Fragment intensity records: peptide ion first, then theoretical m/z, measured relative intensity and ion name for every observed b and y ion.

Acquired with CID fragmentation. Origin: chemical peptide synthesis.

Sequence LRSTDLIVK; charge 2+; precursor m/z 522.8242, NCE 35
[147.113,1] <y1>
[246.181,23] <y2>
[270.192,3] <b2>
[287.153,1] <b5^2+>
[294.192,1] <y5^2+>
[343.695,3] <b6^2+>
[357.224,1] <b3>
[359.265,3] <y3>
[388.232,1] <y7^2+>
[400.237,4] <b7^2+>
[449.771,2] <b8^2+>
[458.272,2] <b4>
[466.282,1] <y8^2+>
[472.349,64] <y4>
[573.299,78] <b5>
[587.376,1] <y5>
[686.383,31] <b6>
[688.424,2] <y6>
[775.456,9] <y7>
[799.467,100] <b7>
[898.536,69] <b8>

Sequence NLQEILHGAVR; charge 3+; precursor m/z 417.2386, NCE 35
[137.597,1] <y2^2+>
[173.116,5] <y3^2+>
[175.119,15] <y1>
[228.134,15] <b2>
[270.156,9] <y5^2+>
[274.187,2] <y2>
[326.698,9] <y6^2+>
[345.224,2] <y3>
[356.193,9] <b3>
[383.240,14] <y7^2+>
[402.246,12] <y4>
[447.761,52] <y8^2+>
[453.246,1] <b8^2+>
[485.235,4] <b4>
[488.764,2] <b9^2+>
[511.791,100] <y9^2+>
[538.298,1] <b10^2+>
[539.305,5] <y5>
[568.333,10] <y10^2+>
[598.320,2] <b5>
[652.389,1] <y6>
[711.404,1] <b6>
[765.473,1] <y7>
[848.462,1] <b7>
[894.516,1] <y8>
[905.484,1] <b8>
[976.521,1] <b9>

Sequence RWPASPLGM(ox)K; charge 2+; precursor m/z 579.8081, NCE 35
[281.157,1] <y5^2+>
[294.148,9] <y2>
[343.188,15] <b2>
[348.185,3] <b6^2+>
[351.170,16] <y3>
[360.191,1] <y7^2+>
[404.727,2] <b7^2+>
[408.718,2] <y8^2+>
[433.238,20] <b8^2+>
[440.240,2] <b3>
[464.254,6] <y4>
[501.758,2] <y9^2+>
[506.755,9] <b9^2+>
[511.278,17] <b4>
[561.307,100] <y5>
[598.310,42] <b5>
[648.339,10] <y6>
[695.362,2] <b6>
[719.376,2] <y7>
[808.446,40] <b7>
[816.428,22] <y8>
[865.468,35] <b8>
[1002.508,22] <y9>
[1012.503,31] <b9>

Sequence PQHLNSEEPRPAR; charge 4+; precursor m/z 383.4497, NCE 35
[167.108,1] <y4^3+>
[172.108,1] <y3^2+>
[175.119,1] <y1>
[182.092,1] <b3^2+>
[199.459,1] <y5^3+>
[226.119,1] <b2>
[238.634,1] <b4^2+>
[246.156,1] <y2>
[250.159,1] <y4^2+>
[285.487,1] <y7^3+>
[295.656,4] <b5^2+>
[298.685,100] <y5^2+>
[314.498,1] <y8^3+>
[339.172,1] <b6^2+>
[343.209,2] <y3>
[352.512,1] <y9^3+>
[363.178,8] <b3>
[363.206,8] <y6^2+>
[390.207,1] <y10^3+>
[396.863,1] <b10^3+>
[403.693,3] <b7^2+>
[427.728,2] <y7^2+>
[429.214,1] <b11^3+>
[452.893,1] <b12^3+>
[468.215,15] <b8^2+>
[471.244,12] <y8^2+>
[476.262,2] <b4>
[478.580,1] <y12^3+>
[499.310,1] <y4>
[516.741,1] <b9^2+>
[528.265,6] <y9^2+>
[584.807,1] <y10^2+>
[590.305,2] <b5>
[596.363,1] <y5>
[643.318,1] <b11^2+>
[653.337,1] <y11^2+>
[677.337,1] <b6>
[725.405,1] <y6>
[806.379,1] <b7>
[935.422,1] <b8>

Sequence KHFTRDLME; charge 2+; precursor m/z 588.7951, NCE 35
[266.161,2] <b2>
[279.101,2] <y2>
[332.160,1] <y5^2+>
[392.185,1] <y3>
[393.206,1] <b6^2+>
[413.230,2] <b3>
[449.748,3] <b7^2+>
[456.218,1] <y7^2+>
[507.212,2] <y4>
[515.269,27] <b8^2+>
[524.748,100] <y8^2+>
[663.313,1] <y5>
[670.378,1] <b5>
[764.361,10] <y6>
[785.405,5] <b6>
[898.489,3] <b7>
[911.429,23] <y7>
[1029.530,3] <b8>
[1048.488,13] <y8>

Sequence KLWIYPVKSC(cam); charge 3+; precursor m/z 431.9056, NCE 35
[179.048,1] <y1>
[197.591,1] <y3^2+>
[242.186,1] <b2>
[247.126,1] <y4^2+>
[266.081,1] <y2>
[271.178,1] <b4^2+>
[295.652,80] <y5^2+>
[352.710,27] <b5^2+>
[377.184,12] <y6^2+>
[394.175,4] <y3>
[401.237,2] <b6^2+>
[450.771,1] <b7^2+>
[493.244,6] <y4>
[514.818,2] <b8^2+>
[541.350,84] <b4>
[558.334,1] <b9^2+>
[583.307,2] <y9^2+>
[590.297,100] <y5>
[704.413,27] <b5>
[753.360,1] <y6>
[801.466,1] <b6>
[866.444,1] <y7>
[900.534,1] <b7>

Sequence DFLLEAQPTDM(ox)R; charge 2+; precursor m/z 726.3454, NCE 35
[263.103,6] <b2>
[322.154,6] <y2>
[376.187,14] <b3>
[382.174,1] <y6^2+>
[437.181,6] <y3>
[482.214,1] <y8^2+>
[489.271,13] <b4>
[538.229,5] <y4>
[538.756,5] <y9^2+>
[595.298,13] <y10^2+>
[618.313,25] <b5>
[635.282,100] <y5>
[668.832,9] <y11^2+>
[689.350,41] <b6>
[763.340,31] <y6>
[817.409,51] <b7>
[834.377,27] <y7>
[914.462,2] <b8>
[963.420,25] <y8>
[1015.509,6] <b9>
[1076.504,8] <y9>
[1130.536,2] <b10>
[1189.588,1] <y10>
[1277.572,2] <b11>
[1336.657,1] <y11>

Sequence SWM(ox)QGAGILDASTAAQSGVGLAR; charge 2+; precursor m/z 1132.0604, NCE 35
[359.240,2] <y3>
[416.262,22] <y4>
[421.154,1] <b3>
[515.330,5] <y5>
[549.213,4] <b4>
[559.302,1] <y12^2+>
[572.352,24] <y6>
[594.820,3] <y13^2+>
[606.234,4] <b5>
[652.334,1] <y14^2+>
[659.383,47] <y7>
[677.271,6] <b6>
[734.293,6] <b7>
[765.418,5] <y16^2+>
[787.442,38] <y8>
[829.447,21] <y18^2+>
[847.377,25] <b8>
[857.958,4] <y19^2+>
[858.479,74] <y9>
[921.987,8] <y20^2+>
[929.516,37] <y10>
[960.461,23] <b9>
[995.505,33] <y21^2+>
[1030.564,39] <y11>
[1075.488,19] <b10>
[1088.544,11] <y22^2+>
[1117.596,55] <y12>
[1146.525,7] <b11>
[1188.633,50] <y13>
[1233.557,11] <b12>
[1303.660,83] <y14>
[1334.604,7] <b13>
[1405.642,16] <b14>
[1416.744,100] <y15>
[1476.679,14] <b15>
[1529.828,12] <y16>
[1586.850,52] <y17>
[1604.737,16] <b16>
[1657.887,9] <y18>
[1691.769,10] <b17>
[1714.908,18] <y19>
[1748.791,3] <b18>
[1842.967,6] <y20>
[1847.859,14] <b19>
[1904.881,1] <b20>
[1990.002,1] <y21>

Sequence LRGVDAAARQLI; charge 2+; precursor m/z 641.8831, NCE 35
[245.186,1] <y2>
[270.192,6] <b2>
[306.677,1] <b6^2+>
[327.214,1] <b3>
[336.214,1] <y6^2+>
[342.195,1] <b7^2+>
[373.245,1] <y3>
[377.714,1] <b8^2+>
[426.282,2] <b4>
[429.246,1] <y8^2+>
[455.764,18] <b9^2+>
[507.291,2] <y10^2+>
[519.794,9] <b10^2+>
[529.346,5] <y4>
[541.309,89] <b5>
[576.336,16] <b11^2+>
[585.341,81] <y11^2+>
[600.383,4] <y5>
[612.346,5] <b6>
[671.420,5] <y6>
[683.383,8] <b7>
[742.457,100] <y7>
[754.421,8] <b8>
[857.484,9] <y8>
[910.522,2] <b9>
[956.552,3] <y9>
[1013.574,25] <y10>
[1038.580,1] <b10>
[1151.664,1] <b11>
[1169.675,1] <y11>

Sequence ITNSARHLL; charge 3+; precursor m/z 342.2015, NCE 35
[132.102,5] <y1>
[191.626,1] <y3^2+>
[215.139,12] <b2>
[245.186,4] <y2>
[305.195,5] <y5^2+>
[322.180,1] <b6^2+>
[329.182,1] <b3>
[382.245,2] <y3>
[405.733,100] <y7^2+>
[416.214,1] <b4>
[447.251,18] <b8^2+>
[456.257,92] <y8^2+>
[487.251,1] <b5>
[538.346,1] <y4>
[609.383,1] <y5>
[643.352,1] <b6>
[696.415,2] <y6>
[780.411,1] <b7>
[810.458,1] <y7>